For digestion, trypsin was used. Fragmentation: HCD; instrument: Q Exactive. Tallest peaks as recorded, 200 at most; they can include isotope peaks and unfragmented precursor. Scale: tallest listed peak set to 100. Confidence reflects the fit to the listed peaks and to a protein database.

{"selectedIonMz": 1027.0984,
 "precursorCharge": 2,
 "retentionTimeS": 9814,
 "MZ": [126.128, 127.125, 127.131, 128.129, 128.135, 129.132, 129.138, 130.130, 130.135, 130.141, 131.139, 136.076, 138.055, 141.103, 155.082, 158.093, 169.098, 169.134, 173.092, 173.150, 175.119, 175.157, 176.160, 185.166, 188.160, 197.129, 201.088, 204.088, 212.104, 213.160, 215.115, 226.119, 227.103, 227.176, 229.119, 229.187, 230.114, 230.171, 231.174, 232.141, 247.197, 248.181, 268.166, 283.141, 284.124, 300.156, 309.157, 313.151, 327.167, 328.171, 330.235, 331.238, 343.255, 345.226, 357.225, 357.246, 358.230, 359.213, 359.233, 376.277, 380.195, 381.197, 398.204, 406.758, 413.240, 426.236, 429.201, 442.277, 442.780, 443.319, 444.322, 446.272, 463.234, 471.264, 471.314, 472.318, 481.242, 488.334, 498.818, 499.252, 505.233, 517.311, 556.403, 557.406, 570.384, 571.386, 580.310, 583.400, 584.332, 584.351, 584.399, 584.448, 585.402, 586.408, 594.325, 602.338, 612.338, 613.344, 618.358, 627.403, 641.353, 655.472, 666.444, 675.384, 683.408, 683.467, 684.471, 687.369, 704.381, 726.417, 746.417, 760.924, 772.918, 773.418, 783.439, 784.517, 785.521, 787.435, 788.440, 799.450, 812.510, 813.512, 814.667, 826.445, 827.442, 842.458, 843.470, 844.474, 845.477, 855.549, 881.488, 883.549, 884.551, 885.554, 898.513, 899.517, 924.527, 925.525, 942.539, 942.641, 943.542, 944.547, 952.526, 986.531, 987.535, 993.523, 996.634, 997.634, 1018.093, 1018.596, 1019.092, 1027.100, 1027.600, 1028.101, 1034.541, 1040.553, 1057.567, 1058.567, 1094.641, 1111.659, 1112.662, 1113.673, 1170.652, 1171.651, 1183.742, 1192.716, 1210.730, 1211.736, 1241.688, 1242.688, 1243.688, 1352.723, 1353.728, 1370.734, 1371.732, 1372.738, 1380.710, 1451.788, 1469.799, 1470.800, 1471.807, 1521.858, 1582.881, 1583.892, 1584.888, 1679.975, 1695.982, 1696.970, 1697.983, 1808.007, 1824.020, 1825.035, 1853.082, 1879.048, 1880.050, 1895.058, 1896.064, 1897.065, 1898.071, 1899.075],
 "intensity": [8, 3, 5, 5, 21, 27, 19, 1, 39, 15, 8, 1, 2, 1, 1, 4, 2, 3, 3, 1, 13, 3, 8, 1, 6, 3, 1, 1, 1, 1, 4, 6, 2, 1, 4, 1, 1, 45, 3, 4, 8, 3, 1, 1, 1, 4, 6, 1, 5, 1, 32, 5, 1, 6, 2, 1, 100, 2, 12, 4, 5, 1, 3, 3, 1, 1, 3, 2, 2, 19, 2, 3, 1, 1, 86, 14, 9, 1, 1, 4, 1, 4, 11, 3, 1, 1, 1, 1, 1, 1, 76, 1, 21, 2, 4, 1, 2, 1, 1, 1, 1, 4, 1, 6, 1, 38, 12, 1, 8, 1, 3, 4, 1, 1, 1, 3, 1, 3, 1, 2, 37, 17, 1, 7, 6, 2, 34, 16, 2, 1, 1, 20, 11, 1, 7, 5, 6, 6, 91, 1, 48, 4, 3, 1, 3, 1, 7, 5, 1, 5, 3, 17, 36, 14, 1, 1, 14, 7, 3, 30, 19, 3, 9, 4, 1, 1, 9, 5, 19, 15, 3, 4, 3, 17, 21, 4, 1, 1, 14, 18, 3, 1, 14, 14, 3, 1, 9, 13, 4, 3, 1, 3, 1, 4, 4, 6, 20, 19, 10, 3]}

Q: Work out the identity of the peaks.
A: 358.230 b1 | 942.539 y10 | 471.314 b2 | 584.399 b3 | 943.542 y10 M+1 | 230.171 whole tag | 130.135 reporter | 683.467 b4 | 812.510 b5 | 1027.600 precursor^2 M+1 | 843.470 y9 | 330.235 a1 | 1111.659 b8 | 129.132 reporter | 585.402 b3 M+1 | 128.135 reporter | 1371.732 y14 M+1 | 883.549 b6 | 443.319 a2 | 129.138 reporter | 1241.688 y13 | 1112.662 b8 M+1 | 1470.800 y15 M+1 | 1370.734 y14 | 1027.100 precursor^2 | 813.512 b5 M+1 | 844.474 y9 M+1 | 1242.688 y13 M+1 | 130.141 reporter | 1057.567 y11 | 1469.799 y15 | 1028.101 precursor^2 M+2 | 1582.881 y16 | 472.318 b2 M+1 | 1583.892 y16 M+1 | 175.119 y1 | 359.233 b1 M+1 | 684.471 b4 M+1 | 884.551 b6 M+1 | 556.403 a3 | 1210.730 b9 | 1170.652 y12 | 1695.982 y17 | 126.128 reporter | 131.139 reporter | 1058.567 y11 M+1 | 826.445 y9-17 | 996.634 b7 | 924.527 y10-18 | 675.384 y7 | 925.525 y10-18 M+1 | 345.226 y3 | 226.119 int PAG | 827.442 y9-17 M+1 | 1211.736 b9 M+1 | 997.634 b7 M+1 | 128.129 reporter | 127.131 reporter | 331.238 a1 M+1 | 327.167 int PAGT | 944.547 y10 M+2 | 229.119 int VE | 517.311 y5 | 232.141 y2 | 215.115 y2-17 | 655.472 a4 | 1171.651 y12 M+1 | 499.252 int PAGTAT | 158.093 y1-17 | 1352.723 y14-18 | 300.156 int VEA | 1372.738 y14 M+2 | 784.517 a5 | 1471.807 y15 M+2 | 197.129 int VP | 446.272 y4 | 746.417 y8 | 231.174 whole tag M+1 | 1094.641 b8-17 | 557.406 a3 M+1 | 398.204 int PAGTA | 1353.728 y14-18 M+1 | 1113.673 b8 M+2 | 127.125 reporter | 1243.688 y13 M+2 | 1584.888 y16 M+2 | 169.134 int VP-28 | 173.092 int TA | 429.201 int EAID | 444.322 a2 M+1 | 169.098 int PA | 586.408 b3 M+2 | 845.477 y9 M+2 | 612.338 y13-18^2 | 130.130 reporter | 268.166 int VPA | 618.358 y6 | 227.176 int LL | 785.521 a5 M+1 | 783.439 y16-17^2 | 1451.788 y15-18 | 1018.093 precursor-18^2 | 230.114 int AGT | 855.549 a6 | 141.103 int PA-28 | 155.082 int TA-18 | 185.166 int LV-28 | 413.240 int LVEA | 201.088 int EA | 1192.716 b9-18 | 328.171 int PAGT M+1 | 213.160 int LV | 885.554 b6 M+2 | 666.444 b4-17 | 212.104 int AGT-18

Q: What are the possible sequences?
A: (+229.16)-QLLVEAIDVPAGTATLGR [99%]